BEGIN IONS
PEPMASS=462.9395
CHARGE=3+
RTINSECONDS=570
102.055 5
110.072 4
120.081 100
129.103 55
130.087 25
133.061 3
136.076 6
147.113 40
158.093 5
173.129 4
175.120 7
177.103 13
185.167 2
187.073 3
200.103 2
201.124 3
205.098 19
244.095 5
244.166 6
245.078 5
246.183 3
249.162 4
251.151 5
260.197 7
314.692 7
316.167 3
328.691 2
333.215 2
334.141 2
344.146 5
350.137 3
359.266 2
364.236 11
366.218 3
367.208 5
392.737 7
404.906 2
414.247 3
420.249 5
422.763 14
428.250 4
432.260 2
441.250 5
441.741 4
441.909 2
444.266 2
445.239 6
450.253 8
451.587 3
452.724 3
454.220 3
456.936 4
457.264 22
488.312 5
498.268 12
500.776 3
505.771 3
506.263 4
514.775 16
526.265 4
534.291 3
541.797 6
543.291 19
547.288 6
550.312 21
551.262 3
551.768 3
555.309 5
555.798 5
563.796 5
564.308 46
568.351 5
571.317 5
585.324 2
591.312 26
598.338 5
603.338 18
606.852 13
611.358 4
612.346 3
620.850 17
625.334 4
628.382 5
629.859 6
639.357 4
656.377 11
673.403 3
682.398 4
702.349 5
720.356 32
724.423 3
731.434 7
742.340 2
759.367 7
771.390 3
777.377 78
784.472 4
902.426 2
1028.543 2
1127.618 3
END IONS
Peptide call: KREELKDEVIK [0.99]
Elemental formula: C60H107N17O20; Monoisotopic mass: 1385.7878 Da; Mass error: +6.4 ppm; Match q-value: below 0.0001; Neutral mass: 1385.797 Da
Fragment annotation: {"102.055": "immonium E", "129.103": "y1-H2O", "130.087": "y1-NH3", "147.113": "y1", "260.197": "y2", "328.691": "b5++", "344.146": "internal-DEV", "359.266": "y3", "366.218": "y6++", "392.737": "b6++", "414.247": "b3", "422.763": "y7++", "441.250": "b7-H2O++", "441.741": "b7-NH3++", "450.253": "b7++", "456.936": "parent-H2O+++", "457.264": "parent-NH3+++", "488.312": "y4", "505.771": "b8-H2O++", "506.263": "b8-NH3++", "514.775": "b8++", "526.265": "b4-NH3", "543.291": "b4", "555.309": "b9-H2O++", "555.798": "b9-NH3++", "564.308": "b9++", "585.324": "y5-H2O", "603.338": "y5", "620.850": "b10++", "628.382": "a5", "629.859": "y10++", "656.377": "b5", "731.434": "y6", "784.472": "b6", "1028.543": "b8", "1127.618": "b9"}
Further peaks fit a co-eluting peptide: FGEGNSSVK, 2+, precursor 462.73. Ions: b2 205.098, y2 246.183, y3 333.215, b3 334.141, y4 420.249, y5 534.291, y6 591.312, y7 720.356, y8 777.377

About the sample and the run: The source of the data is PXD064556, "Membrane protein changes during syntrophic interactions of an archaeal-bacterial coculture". Organisms in this study: Nitratidesulfovibrio vulgaris str. Hildenborough and Methanococcus maripaludis S2. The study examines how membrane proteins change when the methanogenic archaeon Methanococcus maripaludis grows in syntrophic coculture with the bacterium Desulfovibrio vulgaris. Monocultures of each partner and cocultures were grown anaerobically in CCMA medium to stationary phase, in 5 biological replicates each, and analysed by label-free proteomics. Sample conditions: material: whole cells; medium: CCMA medium, anaerobic, 37 °C; time: stationary phase. Peptides were generated by digestion with trypsin. Note that the data were acquired on Orbitrap Exploris 480 with HCD fragmentation.